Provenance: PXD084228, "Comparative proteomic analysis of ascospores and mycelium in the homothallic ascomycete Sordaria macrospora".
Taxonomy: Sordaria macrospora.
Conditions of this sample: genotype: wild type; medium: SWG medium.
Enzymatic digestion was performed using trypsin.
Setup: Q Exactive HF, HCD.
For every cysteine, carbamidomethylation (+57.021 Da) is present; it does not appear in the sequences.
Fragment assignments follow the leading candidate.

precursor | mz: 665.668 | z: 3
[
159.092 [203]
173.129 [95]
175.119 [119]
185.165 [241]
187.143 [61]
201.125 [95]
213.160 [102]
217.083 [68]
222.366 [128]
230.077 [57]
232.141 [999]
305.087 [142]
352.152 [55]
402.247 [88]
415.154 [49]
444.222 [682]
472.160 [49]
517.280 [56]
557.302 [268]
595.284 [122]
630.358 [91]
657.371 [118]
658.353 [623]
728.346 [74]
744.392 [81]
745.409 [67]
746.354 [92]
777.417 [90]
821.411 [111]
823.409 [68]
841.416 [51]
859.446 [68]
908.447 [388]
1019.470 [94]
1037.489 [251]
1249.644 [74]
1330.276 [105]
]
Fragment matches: 173.129 a2, 175.119 y1, 185.165 internal VL-CO, 201.125 b2, 213.160 internal VL, 217.083 internal SE, 232.141 y2, 352.152 internal SYT, 444.222 y4, 557.302 y5, 658.353 y6, 728.346 b7-H2O, 746.354 b7, 821.411 y7, 841.416 b8-H2O, 859.446 b8, 908.447 y8, 1019.470 y9-H2O, 1037.489 y9, 1249.644 y11
Proposed peptide: LSEDTTVLVESYTLPDGR (prob. 99%)
Mods: none; Share of listed intensity explained: 74%; Bonds covered: 11 of 17; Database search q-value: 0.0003; Source protein: Actin-related protein 2 (SMACR_06923, A0A8S8ZVW7); Species: Sordaria macrospora; Precursor neutral mass: 1993.982 Da